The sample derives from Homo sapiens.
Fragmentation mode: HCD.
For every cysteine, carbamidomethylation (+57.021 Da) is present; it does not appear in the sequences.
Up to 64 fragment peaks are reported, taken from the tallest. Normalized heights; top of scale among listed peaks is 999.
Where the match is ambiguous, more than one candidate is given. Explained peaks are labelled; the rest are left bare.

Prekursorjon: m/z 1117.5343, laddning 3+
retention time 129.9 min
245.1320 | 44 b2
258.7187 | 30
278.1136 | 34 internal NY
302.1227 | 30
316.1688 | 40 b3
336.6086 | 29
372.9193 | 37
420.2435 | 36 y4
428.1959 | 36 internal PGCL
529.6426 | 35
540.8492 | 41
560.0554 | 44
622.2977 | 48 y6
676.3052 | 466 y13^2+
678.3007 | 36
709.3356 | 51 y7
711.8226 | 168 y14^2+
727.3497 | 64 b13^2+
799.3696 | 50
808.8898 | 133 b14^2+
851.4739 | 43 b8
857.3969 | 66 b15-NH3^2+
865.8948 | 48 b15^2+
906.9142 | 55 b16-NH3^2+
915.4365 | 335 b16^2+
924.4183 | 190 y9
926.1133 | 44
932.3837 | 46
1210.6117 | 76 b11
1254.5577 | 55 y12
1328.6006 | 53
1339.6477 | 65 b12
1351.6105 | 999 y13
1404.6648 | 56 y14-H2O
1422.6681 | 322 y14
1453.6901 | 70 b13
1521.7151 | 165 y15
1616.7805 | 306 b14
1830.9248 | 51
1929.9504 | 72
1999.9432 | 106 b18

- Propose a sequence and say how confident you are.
  MIALTALHTEEENYNVVAPGCLSQSSDTTAK, almost certain, 99%

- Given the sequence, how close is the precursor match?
  m/z (calc) = 1117.5342; error = +0.1 ppm.

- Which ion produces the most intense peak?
  Assignment for m/z 1351.6105: y13, i.e. the last 13 residues (PGCLSQSSDTTAK), charge 1+.

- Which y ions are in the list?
  y4, y6, y7, y9, y12, y13, y14 and y15.

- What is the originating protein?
  Sec1 family domain-containing protein 2 (SCFD2, Q8WU76), residues 311 to 341.